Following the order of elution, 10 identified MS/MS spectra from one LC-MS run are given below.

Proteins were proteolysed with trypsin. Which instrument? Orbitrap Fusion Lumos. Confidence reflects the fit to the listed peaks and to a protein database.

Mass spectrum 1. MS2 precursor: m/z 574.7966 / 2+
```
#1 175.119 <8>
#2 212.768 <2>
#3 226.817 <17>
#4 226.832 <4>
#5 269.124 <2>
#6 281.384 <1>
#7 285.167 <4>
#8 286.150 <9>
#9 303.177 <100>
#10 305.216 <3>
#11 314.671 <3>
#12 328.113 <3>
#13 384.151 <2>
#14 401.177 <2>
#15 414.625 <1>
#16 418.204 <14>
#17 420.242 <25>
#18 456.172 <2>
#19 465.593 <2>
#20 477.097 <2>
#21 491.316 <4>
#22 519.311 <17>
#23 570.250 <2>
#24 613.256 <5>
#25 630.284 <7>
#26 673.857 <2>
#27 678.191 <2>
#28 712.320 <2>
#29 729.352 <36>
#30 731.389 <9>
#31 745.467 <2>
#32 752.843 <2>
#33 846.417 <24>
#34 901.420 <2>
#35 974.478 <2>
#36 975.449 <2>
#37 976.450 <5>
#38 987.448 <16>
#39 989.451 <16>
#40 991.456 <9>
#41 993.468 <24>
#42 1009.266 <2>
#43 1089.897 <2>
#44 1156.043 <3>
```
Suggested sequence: (tmtpro)-DVPDDQR (98%)
Precursor error: -0.7 ppm; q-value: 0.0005; Precursor neutral mass: 1147.579 Da
Peak labels:
mz,ion
175.119,y1
285.167,y2-H2O
286.150,y2-NH3
303.177,y2
305.216,cleaved tag
328.113,internal-PDD
401.177,y3-NH3
418.204,y3
420.242,b1
456.172,internal-PDDQ
491.316,a2
519.311,b2
613.256,y5-NH3
630.284,y5
712.320,y6-NH3
729.352,y6
731.389,b4
846.417,b5
974.478,b6

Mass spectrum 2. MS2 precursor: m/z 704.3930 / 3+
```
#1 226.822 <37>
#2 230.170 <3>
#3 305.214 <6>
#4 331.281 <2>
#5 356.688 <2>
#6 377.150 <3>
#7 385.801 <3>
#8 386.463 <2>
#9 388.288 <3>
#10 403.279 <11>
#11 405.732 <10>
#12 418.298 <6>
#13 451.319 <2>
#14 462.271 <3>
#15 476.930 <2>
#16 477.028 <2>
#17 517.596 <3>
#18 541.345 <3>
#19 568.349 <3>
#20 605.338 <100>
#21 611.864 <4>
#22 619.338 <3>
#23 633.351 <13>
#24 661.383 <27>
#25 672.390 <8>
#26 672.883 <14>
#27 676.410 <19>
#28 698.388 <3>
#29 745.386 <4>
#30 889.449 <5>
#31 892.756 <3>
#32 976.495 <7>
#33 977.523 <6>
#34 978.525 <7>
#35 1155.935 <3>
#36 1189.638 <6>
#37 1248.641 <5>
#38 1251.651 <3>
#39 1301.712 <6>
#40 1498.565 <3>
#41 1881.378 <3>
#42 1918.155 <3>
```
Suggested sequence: (tmtpro)-RHPDLVISSQGSNQLR (90%)
Precursor error: +0.2 ppm; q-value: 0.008; Precursor neutral mass: 2110.157 Da
Peak labels:
mz,ion
305.214,cleaved tag
405.732,b4 2+
462.271,b5 2+
568.349,b7 2+
611.864,b8 2+
698.388,precursor-H2O 3+
889.449,y8
1301.712,y12

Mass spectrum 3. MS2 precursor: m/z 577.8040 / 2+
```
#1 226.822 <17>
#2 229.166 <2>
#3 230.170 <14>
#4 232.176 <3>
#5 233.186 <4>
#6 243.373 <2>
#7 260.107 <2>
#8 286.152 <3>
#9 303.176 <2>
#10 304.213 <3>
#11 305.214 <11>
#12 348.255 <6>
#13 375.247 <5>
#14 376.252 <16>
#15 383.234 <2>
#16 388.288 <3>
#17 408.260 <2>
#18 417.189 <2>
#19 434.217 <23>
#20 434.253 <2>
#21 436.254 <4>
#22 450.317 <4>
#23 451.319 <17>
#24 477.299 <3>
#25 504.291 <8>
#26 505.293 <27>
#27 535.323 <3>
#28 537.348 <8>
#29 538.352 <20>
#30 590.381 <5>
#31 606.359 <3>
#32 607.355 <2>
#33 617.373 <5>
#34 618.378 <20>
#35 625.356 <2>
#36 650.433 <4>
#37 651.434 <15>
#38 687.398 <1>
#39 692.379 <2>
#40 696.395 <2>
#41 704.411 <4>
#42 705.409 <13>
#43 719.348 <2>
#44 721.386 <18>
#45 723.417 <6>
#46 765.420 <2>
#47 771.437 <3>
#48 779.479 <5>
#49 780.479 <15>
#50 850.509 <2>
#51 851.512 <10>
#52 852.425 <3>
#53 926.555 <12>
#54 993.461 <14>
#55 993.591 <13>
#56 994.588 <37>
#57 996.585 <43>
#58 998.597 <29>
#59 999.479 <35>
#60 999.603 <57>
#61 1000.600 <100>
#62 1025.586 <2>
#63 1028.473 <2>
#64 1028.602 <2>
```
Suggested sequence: (tmtpro)-MVADMQR (90%)
Precursor error: +2.3 ppm; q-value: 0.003; Precursor neutral mass: 1153.593 Da
Peak labels:
mz,ion
286.152,y2-NH3
303.176,y2
305.214,cleaved tag
408.260,a1
417.189,y3-NH3
434.217,y3
436.254,b1
535.323,b2
606.359,b3
719.348,y6
721.386,b4
852.425,b5

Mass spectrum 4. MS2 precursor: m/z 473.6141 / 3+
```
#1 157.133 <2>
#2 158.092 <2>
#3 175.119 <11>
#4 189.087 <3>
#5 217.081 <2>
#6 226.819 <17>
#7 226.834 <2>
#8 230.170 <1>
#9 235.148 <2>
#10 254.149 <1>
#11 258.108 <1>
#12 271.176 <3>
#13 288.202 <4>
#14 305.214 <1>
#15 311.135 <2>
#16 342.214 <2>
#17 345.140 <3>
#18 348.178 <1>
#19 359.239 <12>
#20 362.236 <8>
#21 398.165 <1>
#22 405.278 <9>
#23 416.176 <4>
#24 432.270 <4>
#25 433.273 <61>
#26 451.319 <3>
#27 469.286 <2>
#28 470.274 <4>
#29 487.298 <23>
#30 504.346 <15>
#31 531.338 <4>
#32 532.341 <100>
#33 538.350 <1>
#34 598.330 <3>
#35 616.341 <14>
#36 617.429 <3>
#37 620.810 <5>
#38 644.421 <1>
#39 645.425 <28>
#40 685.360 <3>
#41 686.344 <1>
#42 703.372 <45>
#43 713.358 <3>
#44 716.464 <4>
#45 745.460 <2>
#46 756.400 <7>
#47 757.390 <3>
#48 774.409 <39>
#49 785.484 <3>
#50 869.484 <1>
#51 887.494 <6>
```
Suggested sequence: (tmtpro)-GAVLASEQALR (99%)
Precursor error: -0.6 ppm; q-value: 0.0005; Precursor neutral mass: 1417.820 Da
Peak labels:
mz,ion
158.092,y1-NH3
175.119,y1
189.087,internal-SE-CO
217.081,internal-SE
258.108,internal-EQ
271.176,y2-NH3
288.202,y2
305.214,cleaved tag
342.214,y3-NH3
345.140,internal-SEQ
359.239,y3
362.236,b1
405.278,a2
416.176,internal-ASEQ
433.273,b2
469.286,y4-H2O
470.274,y4-NH3
487.298,y4
504.346,a3
532.341,b3
598.330,y5-H2O
616.341,y5
617.429,a4
645.425,b4
685.360,y6-H2O
686.344,y6-NH3
703.372,y6
716.464,b5
756.400,y7-H2O
757.390,y7-NH3
774.409,y7
785.484,b6-H2O
869.484,y8-H2O
887.494,y8

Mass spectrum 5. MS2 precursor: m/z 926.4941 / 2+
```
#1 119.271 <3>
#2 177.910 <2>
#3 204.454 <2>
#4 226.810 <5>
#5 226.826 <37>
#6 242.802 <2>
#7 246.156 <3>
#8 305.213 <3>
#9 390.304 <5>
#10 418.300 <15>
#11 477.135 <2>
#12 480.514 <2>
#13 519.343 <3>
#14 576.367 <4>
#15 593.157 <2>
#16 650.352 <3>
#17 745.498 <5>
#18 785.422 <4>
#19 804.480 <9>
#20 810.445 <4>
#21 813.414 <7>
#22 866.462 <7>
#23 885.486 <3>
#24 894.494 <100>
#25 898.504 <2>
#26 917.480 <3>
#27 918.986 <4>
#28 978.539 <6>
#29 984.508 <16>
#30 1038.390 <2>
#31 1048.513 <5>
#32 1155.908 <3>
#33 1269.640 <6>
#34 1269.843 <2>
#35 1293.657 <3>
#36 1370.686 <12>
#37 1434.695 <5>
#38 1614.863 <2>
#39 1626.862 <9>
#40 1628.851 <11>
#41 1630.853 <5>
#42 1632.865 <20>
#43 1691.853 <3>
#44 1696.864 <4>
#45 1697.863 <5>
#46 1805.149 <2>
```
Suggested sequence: (tmtpro)-ITGIDSSPAM(ox)IAEAR (99%)
Precursor error: +0.2 ppm; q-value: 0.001; Precursor neutral mass: 1850.974 Da
Peak labels:
mz,ion
246.156,y2
305.213,cleaved tag
390.304,a1
418.300,b1
519.343,b2
576.367,b3
804.480,b5
810.445,y8-CH4SO
894.494,precursor-CH4SO 2+
917.480,precursor-H2O 2+
978.539,b7
984.508,y10-CH4SO
1048.513,y10
1269.640,y13-CH4SO
1293.657,b10
1370.686,y14-CH4SO
1434.695,y14

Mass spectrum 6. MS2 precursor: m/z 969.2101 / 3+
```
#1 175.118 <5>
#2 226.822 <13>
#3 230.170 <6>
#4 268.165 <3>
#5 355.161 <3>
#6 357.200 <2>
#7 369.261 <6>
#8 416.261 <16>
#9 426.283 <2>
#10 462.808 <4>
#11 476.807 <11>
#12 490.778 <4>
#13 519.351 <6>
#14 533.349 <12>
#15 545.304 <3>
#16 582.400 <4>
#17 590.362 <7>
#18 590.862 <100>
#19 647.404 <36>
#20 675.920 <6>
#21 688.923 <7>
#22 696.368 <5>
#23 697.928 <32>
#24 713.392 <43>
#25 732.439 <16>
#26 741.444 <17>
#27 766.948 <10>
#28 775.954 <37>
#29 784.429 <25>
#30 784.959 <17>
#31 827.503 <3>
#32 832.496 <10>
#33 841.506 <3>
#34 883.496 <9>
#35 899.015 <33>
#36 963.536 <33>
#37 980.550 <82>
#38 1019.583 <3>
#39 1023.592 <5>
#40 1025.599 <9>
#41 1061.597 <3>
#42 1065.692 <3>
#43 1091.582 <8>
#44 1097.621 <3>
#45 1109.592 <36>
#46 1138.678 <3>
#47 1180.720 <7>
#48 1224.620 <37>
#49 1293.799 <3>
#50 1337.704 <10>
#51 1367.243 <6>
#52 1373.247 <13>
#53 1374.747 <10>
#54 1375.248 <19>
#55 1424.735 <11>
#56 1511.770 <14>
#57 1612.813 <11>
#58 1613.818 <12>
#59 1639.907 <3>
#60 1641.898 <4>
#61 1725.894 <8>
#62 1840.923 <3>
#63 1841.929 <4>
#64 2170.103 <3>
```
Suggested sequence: (tmtpro)-K(tmtpro)GGTIDITSSIDEPVAPAEGIAR (99%)
Precursor error: +1.1 ppm; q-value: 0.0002; Precursor neutral mass: 2904.608 Da
Peak labels:
mz,ion
175.118,y1
268.165,internal-PVA
355.161,internal-PAEG
357.200,y7 2+
369.261,b1 2+
416.261,y4
426.283,b3 2+
476.807,b4 2+
490.778,y10 2+
533.349,b5 2+
545.304,y5
590.862,b6 2+
647.404,b7 2+
688.923,b8-H2O 2+
696.368,y7-NH3
697.928,b8 2+
713.392,y7
732.439,b9-H2O 2+
741.444,b9 2+
775.954,b10-H2O 2+
784.429,y8
784.959,b10 2+
832.496,b11-H2O 2+
841.506,b11 2+
883.496,y9
899.015,b12 2+
963.536,b13 2+
980.550,y10
1061.597,b15 2+
1065.692,b5
1091.582,y11-H2O
1109.592,y11
1180.720,b6
1224.620,y12
1293.799,b7
1337.704,y13
1424.735,y14
1511.770,y15
1612.813,y16
1613.818,y16 iso1
1725.894,y17
1840.923,y18
1841.929,y18 iso1

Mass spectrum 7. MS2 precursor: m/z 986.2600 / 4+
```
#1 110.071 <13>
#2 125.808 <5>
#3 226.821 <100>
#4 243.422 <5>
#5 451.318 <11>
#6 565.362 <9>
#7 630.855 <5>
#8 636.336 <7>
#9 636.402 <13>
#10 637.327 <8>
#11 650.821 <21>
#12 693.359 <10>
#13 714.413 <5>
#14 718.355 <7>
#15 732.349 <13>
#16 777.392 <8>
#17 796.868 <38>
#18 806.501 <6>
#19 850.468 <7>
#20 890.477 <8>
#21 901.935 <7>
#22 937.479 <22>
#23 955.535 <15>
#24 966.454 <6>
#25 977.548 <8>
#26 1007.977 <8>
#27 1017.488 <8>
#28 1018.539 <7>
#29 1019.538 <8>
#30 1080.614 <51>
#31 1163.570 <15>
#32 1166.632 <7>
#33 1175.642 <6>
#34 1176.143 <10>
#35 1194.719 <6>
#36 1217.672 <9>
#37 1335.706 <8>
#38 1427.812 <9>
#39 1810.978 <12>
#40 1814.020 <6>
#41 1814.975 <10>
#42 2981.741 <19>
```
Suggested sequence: (tmtpro)-MAEGPFPEHYEPIETPLGTNPLHPNVVSNPVVR (90%)
Precursor error: +0.1 ppm; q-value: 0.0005; Precursor neutral mass: 3941.011 Da
Peak labels:
mz,ion
110.071,immonium H
636.336,b3
650.821,b9 2+
693.359,b4
714.413,y13 2+
732.349,b10 2+
796.868,b11 2+
850.468,y16 2+
901.935,b13 2+
937.479,b6
955.535,y18 2+
966.454,b14 2+
1007.977,b15-H2O 2+
1080.614,y10
1163.570,b8
1166.632,y22-H2O 2+
1175.642,y22 2+
1176.143,y22 2+ iso1
1217.672,y11
1427.812,y13
Probably mixed in: (tmtpro)-DLEDLQFGIANK(tmtpro) (2+), giving y1 451.318, y2 565.362, y3 636.402, b4 777.392, y5 806.501, b5 890.477, b6 1018.539, y8 1194.719, b9 1335.706

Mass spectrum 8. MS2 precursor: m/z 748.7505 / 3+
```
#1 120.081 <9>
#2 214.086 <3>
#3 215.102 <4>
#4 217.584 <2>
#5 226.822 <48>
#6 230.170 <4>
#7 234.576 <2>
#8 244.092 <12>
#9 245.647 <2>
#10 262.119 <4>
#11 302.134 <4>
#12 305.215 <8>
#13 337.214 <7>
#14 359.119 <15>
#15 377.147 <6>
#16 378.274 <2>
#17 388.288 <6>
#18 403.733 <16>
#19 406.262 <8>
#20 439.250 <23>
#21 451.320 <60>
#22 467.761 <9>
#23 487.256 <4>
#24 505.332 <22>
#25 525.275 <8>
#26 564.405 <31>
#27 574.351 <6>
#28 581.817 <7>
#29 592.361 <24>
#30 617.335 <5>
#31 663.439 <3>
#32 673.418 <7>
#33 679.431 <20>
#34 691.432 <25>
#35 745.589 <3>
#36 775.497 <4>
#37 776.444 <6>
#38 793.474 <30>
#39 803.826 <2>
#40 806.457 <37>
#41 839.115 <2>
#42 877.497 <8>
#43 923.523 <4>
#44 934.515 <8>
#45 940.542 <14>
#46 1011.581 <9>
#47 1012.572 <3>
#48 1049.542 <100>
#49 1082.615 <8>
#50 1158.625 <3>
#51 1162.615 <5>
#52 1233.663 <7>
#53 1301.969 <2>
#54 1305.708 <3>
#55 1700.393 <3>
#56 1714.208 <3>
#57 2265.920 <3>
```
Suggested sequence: (tmtpro)-TVSVDAGDIAAFNDLK(tmtpro) (99%)
Precursor error: +0.1 ppm; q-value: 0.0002; Precursor neutral mass: 2243.230 Da
Peak labels:
mz,ion
120.081,immonium F
215.102,internal-VD
244.092,internal-DAG
262.119,internal-FN
302.134,internal-SVD
305.215,cleaved tag
359.119,internal-DAGD
377.147,internal-FND
406.262,b1
451.320,y1
505.332,b2
564.405,y2
574.351,b3-H2O
592.361,b3
663.439,a4
673.418,b4-H2O
679.431,y3
691.432,b4
776.444,y4-NH3
793.474,y4
806.457,b5
877.497,b6
923.523,y5-NH3
934.515,b7
940.542,y5
1011.581,y6
1049.542,b8
1082.615,y7
1233.663,b10

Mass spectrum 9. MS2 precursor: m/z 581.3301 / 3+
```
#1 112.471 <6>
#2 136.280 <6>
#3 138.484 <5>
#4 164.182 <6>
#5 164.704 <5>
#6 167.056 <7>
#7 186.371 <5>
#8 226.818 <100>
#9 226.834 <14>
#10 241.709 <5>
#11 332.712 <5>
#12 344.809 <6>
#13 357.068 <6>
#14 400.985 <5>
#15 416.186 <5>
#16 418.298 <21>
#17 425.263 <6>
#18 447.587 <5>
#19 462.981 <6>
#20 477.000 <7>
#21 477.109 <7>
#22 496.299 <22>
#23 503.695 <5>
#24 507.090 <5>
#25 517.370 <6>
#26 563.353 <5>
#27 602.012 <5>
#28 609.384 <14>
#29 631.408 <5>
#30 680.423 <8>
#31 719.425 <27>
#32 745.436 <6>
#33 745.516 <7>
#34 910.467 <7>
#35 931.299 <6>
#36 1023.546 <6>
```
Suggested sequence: (tmtpro)-IVSDLDDAIAHIR (99%)
Precursor error: -0.6 ppm; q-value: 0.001; Precursor neutral mass: 1740.968 Da
Peak labels:
mz,ion
418.298,b1
425.263,y3
496.299,y4
517.370,b2
609.384,y5
680.423,y6
719.425,b4
910.467,y8
1023.546,y9

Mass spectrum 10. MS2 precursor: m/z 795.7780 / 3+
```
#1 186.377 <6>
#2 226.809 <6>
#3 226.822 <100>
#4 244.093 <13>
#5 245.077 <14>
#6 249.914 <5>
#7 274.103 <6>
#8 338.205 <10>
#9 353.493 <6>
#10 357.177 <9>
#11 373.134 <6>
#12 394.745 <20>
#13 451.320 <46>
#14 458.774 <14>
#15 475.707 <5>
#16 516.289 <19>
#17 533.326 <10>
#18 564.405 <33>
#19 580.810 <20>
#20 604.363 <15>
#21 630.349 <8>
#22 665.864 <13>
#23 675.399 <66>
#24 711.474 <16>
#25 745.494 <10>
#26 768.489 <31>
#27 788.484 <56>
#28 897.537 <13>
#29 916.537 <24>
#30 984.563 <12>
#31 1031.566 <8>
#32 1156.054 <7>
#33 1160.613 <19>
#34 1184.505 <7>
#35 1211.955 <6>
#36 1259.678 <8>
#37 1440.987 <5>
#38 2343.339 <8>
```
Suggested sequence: (tmtpro)-LDAALQDEVAASEGFLK(tmtpro) (99%)
Precursor error: +1.6 ppm; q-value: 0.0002; Precursor neutral mass: 2384.312 Da
Peak labels:
mz,ion
244.093,internal-QD
245.077,internal-DE
274.103,internal-SEG
357.177,internal-LQD
373.134,internal-QDE
451.320,y1
533.326,b2
564.405,y2
604.363,b3
675.399,b4
711.474,y3
768.489,y4
788.484,b5
897.537,y5
916.537,b6
984.563,y6
1031.566,b7
1160.613,b8
1259.678,b9